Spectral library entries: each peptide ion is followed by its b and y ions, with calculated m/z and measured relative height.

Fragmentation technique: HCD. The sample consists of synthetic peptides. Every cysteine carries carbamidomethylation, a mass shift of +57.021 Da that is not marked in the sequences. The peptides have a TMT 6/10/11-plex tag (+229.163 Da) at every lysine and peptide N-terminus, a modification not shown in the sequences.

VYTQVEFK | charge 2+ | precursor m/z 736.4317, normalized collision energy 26
329.239 [100] "b1"
376.276 [32] "y1"
492.302 [47] "b2"
523.344 [65] "y2"
593.350 [28] "b3"
652.387 [45] "y3"
721.408 [33] "b4"
751.455 [37] "y4"
820.477 [34] "b5"
879.514 [24] "y5"
949.519 [51] "b6"
980.561 [40] "y6"
1096.588 [22] "b7"
1143.625 [94] "y7"

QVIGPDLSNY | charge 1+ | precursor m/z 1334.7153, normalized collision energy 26
358.229 [18] "b1"
457.297 [41] "b2"
570.381 [100] "b3"
627.403 [39] "b4"
708.320 [9] "y6"
724.456 [1] "b5"
765.341 [16] "y7"
839.482 [71] "b6"
878.425 [19] "y8"
952.567 [39] "b7"
977.494 [11] "y9"
1039.599 [28] "b8"
1153.641 [32] "b9"

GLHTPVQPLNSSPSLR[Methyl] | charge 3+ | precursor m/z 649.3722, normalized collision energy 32
189.135 [10] "y1"
243.655 [1] "y4++"
269.171 [17] "b3++"
287.192 [2] "b1"
302.219 [1] "y2"
319.695 [51] "b4++"
368.221 [12] "b5++"
389.251 [1] "y3"
400.276 [13] "b2"
417.755 [74] "b6++"
444.251 [1] "y8++"
481.785 [99] "b7++"
486.303 [24] "y4"
492.777 [39] "y9++"
530.311 [10] "b8++"
537.335 [38] "b3"
556.807 [4] "y10++"
573.336 [17] "y5"
586.853 [5] "b9++"
638.382 [78] "b4"
643.875 [3] "b10++"
654.867 [9] "y12++"
660.367 [24] "y6"
705.391 [1] "y13++"
774.410 [46] "y7"
834.503 [19] "b6"
887.495 [14] "y8"
962.562 [22] "b7"
984.547 [100] "y9"
1112.606 [11] "y10"
1211.674 [2] "y11"
1308.727 [2] "y12"

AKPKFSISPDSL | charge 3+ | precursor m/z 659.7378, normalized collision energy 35
132.102 [30] "y1"
219.134 [34] "y2"
301.207 [14] "b1"
329.736 [25] "b2++"
431.214 [43] "y4"
518.246 [18] "y5"
556.892 [9] "b4++"
630.426 [14] "b5++"
658.465 [16] "b2"
673.942 [77] "b6++"
730.484 [61] "b7++"
774.000 [100] "b8++"
839.003 [7] "y11++"
880.040 [77] "b10++"
923.556 [14] "b11++"
1319.741 [7] "y10"

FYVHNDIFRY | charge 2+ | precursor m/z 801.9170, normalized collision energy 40
182.081 [4] "y1"
338.182 [10] "y2"
377.239 [81] "b1"
445.740 [21] "b5++"
485.251 [9] "y3"
503.253 [100] "b6++"
540.302 [91] "b2"
559.795 [2] "b7++"
598.335 [58] "y4"
639.370 [86] "b3"
713.362 [9] "y5"
776.429 [10] "b4"
827.405 [8] "y6"
890.472 [4] "b5"
964.464 [13] "y7"
1005.499 [14] "b6"
1063.532 [16] "y8"
1226.595 [8] "y9"

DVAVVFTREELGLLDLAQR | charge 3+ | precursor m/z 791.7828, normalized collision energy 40
175.119 [50] "y1"
303.178 [6] "y2"
345.197 [41] "b1"
374.215 [8] "y3"
444.266 [18] "b2"
487.299 [100] "y4"
515.303 [45] "b3"
559.332 [8] "b8++"
602.326 [11] "y5"
614.371 [60] "b4"
623.853 [5] "b9++"
688.375 [14] "b10++"
706.896 [2] "y12++"
713.440 [47] "b5"
715.410 [11] "y6"
744.917 [5] "b11++"
757.420 [3] "y13++"
773.427 [32] "b12++"
828.494 [6] "y7"
829.969 [25] "b13++"
830.954 [5] "y14++"
860.508 [15] "b6"
880.489 [4] "y15++"
885.515 [29] "y8"
886.511 [18] "b14++"
930.023 [4] "y16++"
944.025 [87] "b15++"
961.556 [5] "b7"
965.541 [7] "y17++"
998.599 [22] "y9"
1000.567 [9] "b16++"
1015.076 [24] "y18++"
1036.085 [5] "b17++"
1100.115 [5] "b18++"
1117.657 [1] "b8"
1127.642 [12] "y10"
1256.684 [15] "y11"